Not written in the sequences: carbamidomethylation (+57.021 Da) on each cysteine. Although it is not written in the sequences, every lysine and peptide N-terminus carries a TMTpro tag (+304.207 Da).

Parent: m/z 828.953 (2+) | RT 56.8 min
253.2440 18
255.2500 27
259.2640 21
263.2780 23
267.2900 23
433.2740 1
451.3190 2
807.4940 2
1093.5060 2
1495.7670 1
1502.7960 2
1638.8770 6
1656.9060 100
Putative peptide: QSSQDNELK (prob. 0.90)
Cleavages seen: 4 of 8
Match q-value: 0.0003
Protein match: peptidylprolyl isomerase (Ppig, G3GU87)
Observed mass: 1655.891 Da
Order taken from the database: S2-D5, N6-E7
Peak assignments:
- precursor, 1656.9060
- y1, 451.3190
- b7, 1093.5060
- y4, 807.4940
- b1, 433.2740

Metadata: This sample is of Cricetulus griseus origin. The sample: run type: fraction series; strain: CHO-K1 GS; material: cells; extract: tryptic peptides, high pH reversed-phase fraction; fraction: fraction 1. The digestion used trypsin. Spectra from timsTOF Pro.